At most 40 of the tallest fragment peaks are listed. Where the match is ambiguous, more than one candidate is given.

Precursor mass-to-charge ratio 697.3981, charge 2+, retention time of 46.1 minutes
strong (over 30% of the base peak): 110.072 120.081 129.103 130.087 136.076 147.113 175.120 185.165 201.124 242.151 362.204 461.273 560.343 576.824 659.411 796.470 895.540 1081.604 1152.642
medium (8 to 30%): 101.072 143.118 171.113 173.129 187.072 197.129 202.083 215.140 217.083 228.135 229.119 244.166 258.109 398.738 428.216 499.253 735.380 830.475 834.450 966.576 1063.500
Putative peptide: AGIADAVHVVVGGTK
Confidence in the match: 99%
Elemental formula: C61H104N18O19
Theoretical neutral mass: 1392.7725 Da
Precursor error: +6.5 ppm
Matched intensity: 68%
Bonds covered: 10 of 14
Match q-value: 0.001
Observed mass: 1392.782 Da
Assigned peaks: 101.07 a2; 110.07 imm H; 129.10 y1-H2O; 130.09 y1-NH3; 143.12 GI-CO internal; 147.11 y1; 171.11 GI internal; 187.07 AD internal; 242.15 b3; 258.11 ADA internal; 362.20 y4; 398.74 y8++; 428.22 b5; 461.27 y5; 499.25 b6; 560.34 y6; 576.82 y12++; 659.41 y7; 735.38 b8; 796.47 y8; 834.45 b9; 895.54 y9; 966.58 y10; 1081.60 y11; 1152.64 y12

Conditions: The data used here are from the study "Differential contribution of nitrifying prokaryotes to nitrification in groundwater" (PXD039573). Sample details: material: groundwater filter biomass (0.2 µm); setting: karstic carbonate rock aquifer groundwater; extract: phenol-chloroform protein extract, in-gel tryptic digest. Peptides were produced with trypsin as the protease. MS/MS on Q Exactive HF, fragmentation by HCD.